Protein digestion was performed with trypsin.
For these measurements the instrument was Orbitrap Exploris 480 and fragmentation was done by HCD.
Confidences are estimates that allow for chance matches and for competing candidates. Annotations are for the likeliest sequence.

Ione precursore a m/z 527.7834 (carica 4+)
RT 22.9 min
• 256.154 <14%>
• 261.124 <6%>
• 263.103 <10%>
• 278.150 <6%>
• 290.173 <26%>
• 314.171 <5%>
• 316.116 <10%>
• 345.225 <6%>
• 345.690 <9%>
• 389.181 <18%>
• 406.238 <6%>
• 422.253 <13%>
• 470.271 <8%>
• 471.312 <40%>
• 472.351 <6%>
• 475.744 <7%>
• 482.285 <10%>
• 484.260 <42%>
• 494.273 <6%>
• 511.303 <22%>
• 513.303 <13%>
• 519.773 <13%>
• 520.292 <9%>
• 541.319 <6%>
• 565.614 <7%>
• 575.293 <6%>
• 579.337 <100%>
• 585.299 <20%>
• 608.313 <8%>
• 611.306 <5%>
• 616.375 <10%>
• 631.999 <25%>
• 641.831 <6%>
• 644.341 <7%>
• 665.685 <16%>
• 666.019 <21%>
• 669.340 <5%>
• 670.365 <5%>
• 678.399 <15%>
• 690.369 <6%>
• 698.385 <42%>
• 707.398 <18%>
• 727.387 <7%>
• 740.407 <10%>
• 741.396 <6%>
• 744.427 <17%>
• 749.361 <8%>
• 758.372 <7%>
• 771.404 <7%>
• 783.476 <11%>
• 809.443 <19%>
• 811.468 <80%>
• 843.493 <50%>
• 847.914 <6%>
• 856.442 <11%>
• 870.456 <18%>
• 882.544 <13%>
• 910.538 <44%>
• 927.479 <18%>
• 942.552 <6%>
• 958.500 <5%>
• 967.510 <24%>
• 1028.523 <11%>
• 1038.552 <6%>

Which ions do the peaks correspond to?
{"y5": 579.337, "y8++": 484.260, "y5++": 290.173, "y17+++": 631.999, "y8": 967.510, "y18+++ 13C": 666.019, "y7": 870.456, "y6": 707.398, "PYQ internal": 389.181, "y18+++": 665.685, "y9++": 519.773, "y4": 482.285, "y13++": 740.407, "ADE internal": 316.116, "y6-NH3++": 345.690, "y16+++": 608.313, "y8-NH3++": 475.744, "y9": 1038.552, "y6-NH3": 690.369, "y3": 345.225, "y10-H2O++": 575.293, "b6-H2O": 611.306, "b18-H2O++": 958.500, "ALE internal": 314.171}

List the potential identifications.
LTADEVKALEAPYQPHAVR
Assignment confidence: almost certain
Other possibilities: none in contention

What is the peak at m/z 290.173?
m/z: 290.173 | Ion: y5++ | Description: the last 5 residues (PHAVR), charge 2+

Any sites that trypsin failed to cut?
1; cleavage was missed after K7.

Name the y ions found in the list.
y3, y4, y5, y6, y7, y8, y9, y13, y16, y17 and y18.

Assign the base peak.
The ion at m/z 579.337 is y5, corresponding to the last 5 residues (PHAVR), charge 1+.